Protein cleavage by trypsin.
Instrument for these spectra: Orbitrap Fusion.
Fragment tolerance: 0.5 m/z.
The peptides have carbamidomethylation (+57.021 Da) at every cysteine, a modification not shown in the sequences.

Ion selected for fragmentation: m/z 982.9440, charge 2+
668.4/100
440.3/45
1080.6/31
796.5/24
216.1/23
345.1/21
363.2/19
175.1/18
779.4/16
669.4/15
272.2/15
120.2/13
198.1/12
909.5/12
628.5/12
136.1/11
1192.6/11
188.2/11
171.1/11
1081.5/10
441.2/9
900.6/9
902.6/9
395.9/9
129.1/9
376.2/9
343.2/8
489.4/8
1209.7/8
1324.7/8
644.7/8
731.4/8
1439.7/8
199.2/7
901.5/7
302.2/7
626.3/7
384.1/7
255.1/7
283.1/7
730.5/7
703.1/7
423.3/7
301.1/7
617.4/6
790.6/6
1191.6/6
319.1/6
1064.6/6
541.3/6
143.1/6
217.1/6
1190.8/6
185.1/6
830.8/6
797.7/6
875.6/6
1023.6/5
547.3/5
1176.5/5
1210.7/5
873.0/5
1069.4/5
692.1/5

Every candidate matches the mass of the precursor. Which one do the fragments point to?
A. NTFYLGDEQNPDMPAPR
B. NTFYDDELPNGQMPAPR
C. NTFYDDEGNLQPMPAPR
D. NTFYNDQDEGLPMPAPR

Answer: C, NTFYDDEGNLQPMPAPR. b and y ions that find a matching peak: 8 for A, 11 for B, 15 for C and 11 for D.

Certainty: 99%
Annotated peaks: 175.1 (y1), 272.2 (y2), 343.2 (y3), 440.3 (y4), 668.4 (y6), 796.5 (y7), 909.5 (y8), 1023.6 (y9), 1080.6 (y10), 1209.7 (y11), 1324.7 (y12), 1439.7 (y13), 875.6 (y15^2), 216.1 (b2), 363.2 (b3), 255.1 (y2-17), 423.3 (y4-17), 779.4 (y7-17), 1191.6 (y11-18), 1192.6 (y11-17), 198.1 (b2-18), 345.1 (b3-18), 188.2 (a2), 120.2 (immonium F), 136.1 (immonium Y), 441.2 (y4 13C), 669.4 (y6 13C), 797.7 (y7 13C), 1081.5 (y10 13C), 1210.7 (y11 13C)